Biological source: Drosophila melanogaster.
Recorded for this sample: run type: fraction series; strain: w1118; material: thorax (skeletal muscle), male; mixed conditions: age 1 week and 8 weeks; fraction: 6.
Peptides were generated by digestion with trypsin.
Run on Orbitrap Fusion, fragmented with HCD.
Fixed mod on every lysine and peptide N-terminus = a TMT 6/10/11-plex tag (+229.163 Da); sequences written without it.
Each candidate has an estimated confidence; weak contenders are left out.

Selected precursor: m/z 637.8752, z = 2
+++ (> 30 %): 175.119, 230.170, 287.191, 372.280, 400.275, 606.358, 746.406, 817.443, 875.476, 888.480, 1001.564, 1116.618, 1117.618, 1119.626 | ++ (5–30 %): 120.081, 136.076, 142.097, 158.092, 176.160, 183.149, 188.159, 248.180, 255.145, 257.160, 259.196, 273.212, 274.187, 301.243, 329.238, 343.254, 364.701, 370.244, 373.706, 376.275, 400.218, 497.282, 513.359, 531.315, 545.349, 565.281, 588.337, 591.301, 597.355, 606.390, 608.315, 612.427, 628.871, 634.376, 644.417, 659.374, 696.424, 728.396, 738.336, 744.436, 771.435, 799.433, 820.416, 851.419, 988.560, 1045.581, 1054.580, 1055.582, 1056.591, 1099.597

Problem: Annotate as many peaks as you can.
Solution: whole tag (230.170) | b8 (888.480) | y1 (175.119) | b2 (400.275) | b7 (817.443) | y9 (875.476) | b1 (287.191) | a2 (372.280) | b9 (1001.564) | b6 (746.406) | y8 (744.436) | b5 (659.374) | b6-H2O (728.396) | b3 (531.315) | y2-NH3 (257.160) | b4 (588.337) | y1-NH3 (158.092) | y10 (988.560) | prec-H2O²⁺ (628.871) | a1 (259.196) | b7-H2O (799.433) | y2 (274.187) | y3-NH3 (370.244)

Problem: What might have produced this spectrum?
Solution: GIMGASAALVR (99%)

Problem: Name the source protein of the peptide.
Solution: Rhea, isoform B (rhea, Q9VSL8), residues 2358 to 2368.